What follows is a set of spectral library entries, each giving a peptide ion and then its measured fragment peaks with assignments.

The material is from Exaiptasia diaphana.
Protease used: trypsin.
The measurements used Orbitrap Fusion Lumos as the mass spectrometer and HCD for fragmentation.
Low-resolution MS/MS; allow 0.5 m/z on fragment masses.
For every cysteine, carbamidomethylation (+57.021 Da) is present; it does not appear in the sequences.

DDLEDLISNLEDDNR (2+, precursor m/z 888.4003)
120.15 53
129.14 37
130.15 29
136.05 27
175.08 25 y(1)
185.11 26
186.14 100
187.14 26
201.13 35
214.19 47
215.18 28
243.18 28
258.13 28
343.23 50
344.20 39
371.23 26
500.31 28
570.37 24 b(5)-H2O
588.32 31 b(5)
591.44 37
648.28 25 y(5)
701.51 29 b(6)
761.58 25 y(6)
769.44 25
771.25 25
787.48 36
788.54 29
827.53 28
875.50 30 y(7)
962.50 82 y(8)
963.46 33 y(8)+i
986.50 28
996.46 28
1075.61 34 y(9)
1076.57 30
1083.48 24
1165.68 26
1180.60 90
1181.56 70
1182.58 40
Probability correct: 0.99